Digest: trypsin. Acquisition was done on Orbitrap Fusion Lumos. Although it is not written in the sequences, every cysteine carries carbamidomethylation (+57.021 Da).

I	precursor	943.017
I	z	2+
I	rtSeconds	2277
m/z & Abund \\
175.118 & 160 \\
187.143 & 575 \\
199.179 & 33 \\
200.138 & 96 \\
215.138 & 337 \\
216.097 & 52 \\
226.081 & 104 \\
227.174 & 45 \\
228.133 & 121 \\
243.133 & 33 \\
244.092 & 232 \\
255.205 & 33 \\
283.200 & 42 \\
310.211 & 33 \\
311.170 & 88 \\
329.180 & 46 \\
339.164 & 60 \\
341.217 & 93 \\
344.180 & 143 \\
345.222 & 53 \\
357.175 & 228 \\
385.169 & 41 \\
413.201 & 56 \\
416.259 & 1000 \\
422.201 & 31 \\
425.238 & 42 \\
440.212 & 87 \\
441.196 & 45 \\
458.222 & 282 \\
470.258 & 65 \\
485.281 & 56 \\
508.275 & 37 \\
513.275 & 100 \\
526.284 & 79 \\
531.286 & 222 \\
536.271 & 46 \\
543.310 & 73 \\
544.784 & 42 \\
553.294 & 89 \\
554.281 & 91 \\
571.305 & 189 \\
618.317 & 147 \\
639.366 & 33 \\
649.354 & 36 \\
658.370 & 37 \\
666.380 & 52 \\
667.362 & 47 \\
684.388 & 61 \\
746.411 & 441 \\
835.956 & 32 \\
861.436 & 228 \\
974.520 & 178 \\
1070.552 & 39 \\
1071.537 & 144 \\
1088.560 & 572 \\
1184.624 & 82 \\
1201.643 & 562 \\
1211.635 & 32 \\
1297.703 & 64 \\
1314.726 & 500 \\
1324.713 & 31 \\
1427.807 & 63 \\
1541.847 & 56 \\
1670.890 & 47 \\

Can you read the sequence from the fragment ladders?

The precursor ion (m/z 943.017, charge 2+) has a neutral mass of 1884.019 Da.

Reading from the C-terminal end, the y series starts at water plus a proton (19.018):
y1 175.118: +156.100 = R
y3 345.222: +170.104 = a gap consistent with A + V, or G + L/I
y4 416.259: +71.037 = A
y5 531.286: +115.027 = tentatively D
y6 618.317: +87.031 = S
y7 746.411: +128.094 = K
y8 861.436: +115.025 = D
y9 974.520: +113.084 = L/I
y10 1088.560: +114.040 = N
y11 1201.643: +113.083 = L/I
y12 1314.726: +113.083 = L/I
y13 1427.807: +113.081 = L/I
y14 1541.847: +114.040 = N
y15 1670.890: +129.043 = E
How far from the last y ion to MH+? 214.14 = a gap consistent with L/I + T

Here is the b series, read from the N-terminus and starting from a proton (1.007):
b2 215.138: +214.131 = a gap consistent with L/I + T
b3 344.180: +129.042 = E
b4 458.222: +114.042 = N
b5 571.305: +113.083 = L/I
b6 684.388: +113.083 = L/I

These singly charged ions give only part of the sequence: <214.131>ENLLLNLDKS<115.027>A<170.104>R. L = Leu or Ile.

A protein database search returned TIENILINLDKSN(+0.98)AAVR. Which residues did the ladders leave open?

- TI: calculated 214.132, observed 214.131
- N(+0.98): calculated 115.027, observed 115.027
- AV: calculated 170.106, observed 170.104
Total: 1884.032 Da calculated, 1884.019 Da from the precursor.

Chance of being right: 0.99
Peak assignments: 175.118 (y1), 187.143 (a2), 199.179 (internal IL-CO), 200.138 (internal NI-CO), 215.138 (b2), 216.097 (internal EN-CO), 226.081 (internal EN-H2O), 227.174 (internal IL), 228.133 (internal NI), 243.133 (internal IE), 244.092 (internal EN), 339.164 (internal IEN-H2O), 341.217 (internal NIL), 344.180 (b3), 345.222 (y3), 357.175 (internal IEN), 416.259 (y4), 440.212 (b4-H2O), 441.196 (b4-NH3), 458.222 (b4), 470.258 (internal IENI), 531.286 (y5), 536.271 (y10-NH3(2+)), 543.310 (a5), 544.784 (y10(2+)), 553.294 (b5-H2O), 554.281 (b5-NH3), 571.305 (b5), 618.317 (y6), 649.354 (y12-NH3(2+)), 666.380 (b6-H2O), 667.362 (b6-NH3), 684.388 (b6), 746.411 (y7), 835.956 (y15(2+)), 861.436 (y8), 974.520 (y9), 1070.552 (y10-H2O), 1071.537 (y10-NH3), 1088.560 (y10), 1184.624 (y11-NH3), 1201.643 (y11), 1297.703 (y12-NH3), 1314.726 (y12), 1427.807 (y13), 1541.847 (y14), 1670.890 (y15)